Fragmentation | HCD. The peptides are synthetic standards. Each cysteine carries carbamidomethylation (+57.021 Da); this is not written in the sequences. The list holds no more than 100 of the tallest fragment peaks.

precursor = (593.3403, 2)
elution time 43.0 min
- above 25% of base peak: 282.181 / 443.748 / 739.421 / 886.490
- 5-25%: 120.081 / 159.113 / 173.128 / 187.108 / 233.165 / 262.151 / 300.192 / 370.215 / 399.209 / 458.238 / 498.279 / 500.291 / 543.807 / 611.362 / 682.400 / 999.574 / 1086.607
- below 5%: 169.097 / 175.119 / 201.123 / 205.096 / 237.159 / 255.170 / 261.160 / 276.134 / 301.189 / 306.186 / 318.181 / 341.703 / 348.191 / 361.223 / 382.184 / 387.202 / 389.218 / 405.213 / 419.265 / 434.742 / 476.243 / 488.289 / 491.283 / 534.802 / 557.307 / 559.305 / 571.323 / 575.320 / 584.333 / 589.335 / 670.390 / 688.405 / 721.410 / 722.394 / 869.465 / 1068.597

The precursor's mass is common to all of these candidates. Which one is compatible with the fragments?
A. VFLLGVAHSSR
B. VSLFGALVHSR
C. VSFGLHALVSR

B = VSLFGALVHSR. Matched fragment ions of the b and y series: 4 for A, 20 for B and 10 for C.

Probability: 99%
What each peak is:
ion	m/z
y1	175.119
y2	262.151
y3	399.209
y4	498.279
y5	611.362
y5(2+)	306.186
y6	682.400
y6(2+)	341.703
y7	739.421
y7(2+)	370.215
y8	886.490
y8(2+)	443.748
y9	999.574
y9(2+)	500.291
y10	1086.607
y10(2+)	543.807
b2	187.108
b3	300.192
b6	575.320
b7	688.405
y3-NH3	382.184
y7-H2O	721.410
y7-NH3	722.394
y8-NH3	869.465
y8-H2O(2+)	434.742
y9-H2O(2+)	491.283
y10-H2O	1068.597
y10-H2O(2+)	534.802
b2-H2O	169.097
b3-H2O	282.181
b6-H2O	557.307
b7-H2O	670.390
a2	159.113
precursor-H2O(2+)	584.333
int. SL-CO	173.128
int. SL	201.123
int. FG	205.096
int. LF-CO	233.165
int. LF	261.160
int. FGA	276.134
int. LFG	318.181
int. SLF	348.191
int. LFGA	389.218
int. SLFG	405.213
imm(F)	120.081